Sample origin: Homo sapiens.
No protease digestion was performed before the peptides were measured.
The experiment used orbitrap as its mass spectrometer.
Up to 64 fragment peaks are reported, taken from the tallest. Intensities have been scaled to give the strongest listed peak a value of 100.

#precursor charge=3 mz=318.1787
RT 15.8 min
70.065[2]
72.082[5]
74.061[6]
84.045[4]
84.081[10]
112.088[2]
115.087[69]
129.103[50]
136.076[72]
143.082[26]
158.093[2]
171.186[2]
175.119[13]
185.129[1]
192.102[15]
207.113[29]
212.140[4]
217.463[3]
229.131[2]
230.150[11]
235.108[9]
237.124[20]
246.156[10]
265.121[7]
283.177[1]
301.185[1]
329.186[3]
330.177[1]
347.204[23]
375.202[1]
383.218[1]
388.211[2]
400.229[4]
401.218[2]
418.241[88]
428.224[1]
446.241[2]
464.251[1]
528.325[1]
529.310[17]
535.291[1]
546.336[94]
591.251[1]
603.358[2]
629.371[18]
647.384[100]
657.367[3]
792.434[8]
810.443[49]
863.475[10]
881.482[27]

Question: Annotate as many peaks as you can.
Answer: 175.12 (y1), 246.16 (y2), 347.20 (y3), 418.24 (y4), 546.34 (y5), 647.38 (y6), 810.44 (y7), 881.48 (y8), 143.08 (b2), 535.29 (b5), 158.09 (y1-17), 229.13 (y2-17), 330.18 (y3-17), 400.23 (y4-18), 401.22 (y4-17), 528.33 (y5-18), 529.31 (y5-17), 629.37 (y6-18), 792.43 (y7-18), 863.48 (y8-18), 115.09 (a2), 207.11 (AY-28 internal), 212.14 (TK-18 internal), 230.15 (TK internal), 235.11 (AY internal), 283.18 (TKA-18 internal), 301.19 (TKA internal), 464.25 (AYTK internal), 74.06 (immonium T), 84.08 (immonium K-17), 112.09 (immonium R-17), 136.08 (immonium Y)

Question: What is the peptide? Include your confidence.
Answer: AAYTKATAR (0.99)

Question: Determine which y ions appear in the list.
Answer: y1, y2, y3, y4, y5, y6, y7 and y8.